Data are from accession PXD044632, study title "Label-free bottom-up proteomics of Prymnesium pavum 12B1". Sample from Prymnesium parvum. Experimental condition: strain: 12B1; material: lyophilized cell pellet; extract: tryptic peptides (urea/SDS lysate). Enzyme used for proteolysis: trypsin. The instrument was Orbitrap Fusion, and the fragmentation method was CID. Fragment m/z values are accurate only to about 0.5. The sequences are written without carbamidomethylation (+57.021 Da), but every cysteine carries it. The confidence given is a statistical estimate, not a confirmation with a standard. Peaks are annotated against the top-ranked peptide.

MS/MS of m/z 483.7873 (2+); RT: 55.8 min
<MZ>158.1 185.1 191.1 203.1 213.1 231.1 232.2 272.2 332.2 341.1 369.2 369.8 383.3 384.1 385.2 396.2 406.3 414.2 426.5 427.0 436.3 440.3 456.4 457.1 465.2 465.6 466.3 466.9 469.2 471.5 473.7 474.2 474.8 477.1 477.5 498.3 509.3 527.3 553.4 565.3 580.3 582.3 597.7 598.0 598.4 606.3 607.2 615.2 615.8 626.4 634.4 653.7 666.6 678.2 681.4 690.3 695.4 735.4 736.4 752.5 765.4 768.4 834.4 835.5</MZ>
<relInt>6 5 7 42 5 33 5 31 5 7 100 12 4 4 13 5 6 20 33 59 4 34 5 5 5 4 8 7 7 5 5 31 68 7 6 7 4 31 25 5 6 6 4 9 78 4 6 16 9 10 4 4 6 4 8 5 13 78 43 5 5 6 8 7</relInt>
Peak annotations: y(2) +PR at 272.2 | y(3) +P at 369.2 | y(4) +A at 440.3 | y(5) +L at 553.4 | b(5) at 414.2 | b(6) +L at 527.3 | b(7) +A at 598.4 | b(8) +P at 695.4 | y(1)-17 at 158.1 | b(5)-18 at 396.2 | b(6)-18 at 509.3 | b(7)-18 at 580.3 | parent-18^2 at 474.8
Proposed peptides:
1) SAAALLAPPR	99%
Modified residues: none
Formula: C43H75N13O12
Calculated monoisotopic mass: 965.5658 Da
Precursor mass error: -6.0 ppm
Explained intensity: 41%
Cleavages seen: 4 of 9
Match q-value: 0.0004
Protein match: PH domain-containing protein (AB1Y20_012055, A0AB34IN20)
Location: 502-511
Order not shown by the fragments: S1-L5, P9-R10